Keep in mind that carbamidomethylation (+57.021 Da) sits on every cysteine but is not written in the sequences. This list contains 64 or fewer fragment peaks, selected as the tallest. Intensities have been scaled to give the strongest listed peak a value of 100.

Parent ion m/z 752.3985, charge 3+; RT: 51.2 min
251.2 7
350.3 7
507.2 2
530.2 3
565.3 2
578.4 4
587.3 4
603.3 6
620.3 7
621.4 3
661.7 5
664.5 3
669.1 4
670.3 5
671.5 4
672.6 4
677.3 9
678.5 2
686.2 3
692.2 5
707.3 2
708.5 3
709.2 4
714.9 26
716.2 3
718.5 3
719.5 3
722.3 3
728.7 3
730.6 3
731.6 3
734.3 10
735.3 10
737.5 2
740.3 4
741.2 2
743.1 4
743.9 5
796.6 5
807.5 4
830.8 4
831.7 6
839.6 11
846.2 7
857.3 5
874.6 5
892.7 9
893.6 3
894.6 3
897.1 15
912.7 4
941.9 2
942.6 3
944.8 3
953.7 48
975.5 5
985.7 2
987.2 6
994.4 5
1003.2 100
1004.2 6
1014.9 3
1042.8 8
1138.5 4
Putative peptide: IHVLDQNSNVSRVEVGPKTY
Chance of being right: 0.99
Also possible: none close
PTMs: none
Chemical formula: C98H159N29O32
Calculated monoisotopic mass: 2254.1706 Da
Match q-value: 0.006
Residues whose order the peaks leave open: Q6-N7, S8-R12, V13-E14, G16-K18, T19-Y20
Fragment ions:
- b2, 251.2
- b3, 350.3
- y5, 565.3
- b5, 578.4
- y6, 664.5
- y19^3+, 714.9
- y13^2+, 718.5
- b14^2+, 796.6
- y15^2+, 839.6
- b15^2+, 846.2
- y8, 892.7
- y8 isotope, 893.6
- y16^2+, 897.1
- y17^2+, 953.7
- b18^2+, 987.2
- y18^2+, 1003.2

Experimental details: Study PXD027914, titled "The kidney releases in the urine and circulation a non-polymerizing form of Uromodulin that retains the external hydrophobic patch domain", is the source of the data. The biological material was derived from Homo sapiens. Experimental condition: method: Orbitrap Fusion Lumos, chymotrypsin digest, CID. Proteolysis was carried out with chymotrypsin. The spectra were recorded with CID fragmentation. MS2 resolution: low (0.5 m/z tolerance).